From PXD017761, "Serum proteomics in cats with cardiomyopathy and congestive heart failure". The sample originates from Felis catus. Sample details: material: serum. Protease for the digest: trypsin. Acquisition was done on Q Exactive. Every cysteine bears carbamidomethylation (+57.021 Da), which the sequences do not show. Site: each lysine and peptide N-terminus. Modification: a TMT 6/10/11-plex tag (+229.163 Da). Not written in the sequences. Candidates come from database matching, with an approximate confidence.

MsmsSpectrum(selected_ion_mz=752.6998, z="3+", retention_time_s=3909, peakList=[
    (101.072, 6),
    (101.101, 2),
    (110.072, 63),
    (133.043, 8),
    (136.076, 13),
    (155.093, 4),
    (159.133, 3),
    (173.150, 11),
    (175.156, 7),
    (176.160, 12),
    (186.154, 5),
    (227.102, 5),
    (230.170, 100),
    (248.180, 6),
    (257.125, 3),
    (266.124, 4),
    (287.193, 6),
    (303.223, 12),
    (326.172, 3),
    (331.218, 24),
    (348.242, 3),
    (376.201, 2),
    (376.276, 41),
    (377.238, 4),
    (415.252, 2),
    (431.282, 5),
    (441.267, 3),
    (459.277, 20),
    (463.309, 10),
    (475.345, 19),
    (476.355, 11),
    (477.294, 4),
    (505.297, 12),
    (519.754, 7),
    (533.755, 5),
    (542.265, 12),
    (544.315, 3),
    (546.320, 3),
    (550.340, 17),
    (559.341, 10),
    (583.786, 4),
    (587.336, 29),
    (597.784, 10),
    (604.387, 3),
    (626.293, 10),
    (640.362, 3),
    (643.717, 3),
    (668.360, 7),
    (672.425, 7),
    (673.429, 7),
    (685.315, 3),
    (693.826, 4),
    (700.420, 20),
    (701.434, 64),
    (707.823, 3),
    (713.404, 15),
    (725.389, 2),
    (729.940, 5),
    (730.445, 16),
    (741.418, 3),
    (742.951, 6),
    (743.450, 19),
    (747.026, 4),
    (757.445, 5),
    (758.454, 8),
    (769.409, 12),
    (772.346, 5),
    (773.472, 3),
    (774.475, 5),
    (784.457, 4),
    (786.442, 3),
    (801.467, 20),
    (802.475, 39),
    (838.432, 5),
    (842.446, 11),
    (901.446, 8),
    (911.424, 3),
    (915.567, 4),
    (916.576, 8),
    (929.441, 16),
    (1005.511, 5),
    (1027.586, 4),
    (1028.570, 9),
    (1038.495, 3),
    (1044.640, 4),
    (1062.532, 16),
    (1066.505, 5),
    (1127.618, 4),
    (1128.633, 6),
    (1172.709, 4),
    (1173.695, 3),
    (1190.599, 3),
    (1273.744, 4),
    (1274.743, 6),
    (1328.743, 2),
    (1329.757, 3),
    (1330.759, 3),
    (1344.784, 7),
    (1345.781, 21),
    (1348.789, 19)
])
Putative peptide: FQYTCHQGYEYSSK (99%)
Mods: only the fixed ones | Formula: C96[13C]8H148N22[15N]2O30S | Mass error: +2.3 ppm | Matched intensity: 41% | Taxon: Felis catus | Neutral mass: 2255.078 Da | Order not fixed by the main ion series: none
Annotated peaks:
230.170 → whole tag
110.072 → immonium H
376.276 → y1+
550.340 → y3+
929.441 → b5+
1062.532 → y7+
713.404 → y4+
136.076 → immonium Y
505.297 → b2+
769.409 → b4+
842.446 → y5+
597.784 → b7++
463.309 → y2+
626.293 → b8++
133.043 → immonium C(cam)
901.446 → a5+
668.360 → b3+
101.072 → immonium Q
1066.505 → b6+
772.346 → b10++
533.755 → b6++
1005.511 → y6+
747.026 → parent-NH3+++
377.238 → b1+
707.823 → b9++
1190.599 → y8+
911.424 → b5-H2O+
640.362 → a3+
741.418 → a4+
Likely interfering peptide: TQQLTPEVK (2+, m/z 751.45): b2+ 459.277, y2+ 475.345, b3+ 587.336, y3+ 604.387, b4+ 700.420, b5+ 801.467, y6+ 915.567